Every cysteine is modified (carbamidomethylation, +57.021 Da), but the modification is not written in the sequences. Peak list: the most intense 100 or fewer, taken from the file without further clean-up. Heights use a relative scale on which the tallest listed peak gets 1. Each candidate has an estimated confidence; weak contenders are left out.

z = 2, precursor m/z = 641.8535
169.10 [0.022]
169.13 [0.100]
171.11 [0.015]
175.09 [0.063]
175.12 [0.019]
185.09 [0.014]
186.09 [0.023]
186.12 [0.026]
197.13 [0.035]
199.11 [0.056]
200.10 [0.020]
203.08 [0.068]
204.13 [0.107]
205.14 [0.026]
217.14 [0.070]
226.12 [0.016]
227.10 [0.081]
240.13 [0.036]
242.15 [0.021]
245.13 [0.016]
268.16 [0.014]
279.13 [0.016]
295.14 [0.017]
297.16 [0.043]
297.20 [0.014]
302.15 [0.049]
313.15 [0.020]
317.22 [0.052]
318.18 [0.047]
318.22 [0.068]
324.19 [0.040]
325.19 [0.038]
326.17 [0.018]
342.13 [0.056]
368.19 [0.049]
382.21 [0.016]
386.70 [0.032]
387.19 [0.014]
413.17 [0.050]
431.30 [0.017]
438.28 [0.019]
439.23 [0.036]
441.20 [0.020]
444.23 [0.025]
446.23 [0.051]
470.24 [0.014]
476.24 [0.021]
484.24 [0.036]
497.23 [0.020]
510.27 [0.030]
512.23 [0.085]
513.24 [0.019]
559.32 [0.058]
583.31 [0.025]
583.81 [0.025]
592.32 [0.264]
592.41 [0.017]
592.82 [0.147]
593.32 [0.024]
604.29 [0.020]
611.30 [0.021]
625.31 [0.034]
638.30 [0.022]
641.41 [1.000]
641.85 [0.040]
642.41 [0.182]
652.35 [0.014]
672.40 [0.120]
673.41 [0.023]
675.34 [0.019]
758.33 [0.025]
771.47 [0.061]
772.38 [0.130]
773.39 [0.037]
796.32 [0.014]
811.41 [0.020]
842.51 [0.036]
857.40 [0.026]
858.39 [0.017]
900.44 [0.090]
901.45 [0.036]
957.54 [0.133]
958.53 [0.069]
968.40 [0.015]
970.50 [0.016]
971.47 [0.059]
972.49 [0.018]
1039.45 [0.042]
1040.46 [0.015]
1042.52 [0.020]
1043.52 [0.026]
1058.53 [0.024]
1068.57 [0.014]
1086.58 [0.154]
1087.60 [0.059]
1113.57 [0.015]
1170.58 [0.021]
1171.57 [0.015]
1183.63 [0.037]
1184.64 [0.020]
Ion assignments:
169.13 a2
197.13 b2
318.18 y3
326.17 b3
342.13 internal-PED
413.17 internal-PEDA
441.20 b4
446.23 y4
484.24 a5
512.23 b5
513.24 b5 isotope
559.32 y5
583.31 y11-18^2+
583.81 y11-18^2+ isotope
592.32 y11^2+
592.82 y11^2+ isotope
593.32 y11^2+ 2nd isotope
611.30 b6
641.85 p^2+
672.40 y6
673.41 y6 isotope
771.47 y7
842.51 y8
957.54 y9
958.53 y9 isotope
1068.57 y10-18
1086.58 y10
1183.63 y11
1184.64 y11 isotope
Ranked matches:
1) VPEDAVILQGNK | 98%
Modified residues: none; Elemental formula: C56H95N15O19; Explained intensity: 34%; Bond coverage: 9 of 11; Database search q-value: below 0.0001; Taxon: Aquifex aeolicus; Precursor neutral mass: 1281.692 Da; Order not fixed by the main ion series: G10-K12

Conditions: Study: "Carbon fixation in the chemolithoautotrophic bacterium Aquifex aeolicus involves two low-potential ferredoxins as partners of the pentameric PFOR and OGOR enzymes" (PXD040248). Biological source: Aquifex aeolicus. The sample: strain: VF5; material: cells; medium: SME mineral medium with thiosulfate under H2/CO2; time: late exponential phase; extract: total protein extract (5% SDS), S-Trap digestion. The protease used was trypsin. Instrument: Q Exactive (fragmentation by HCD).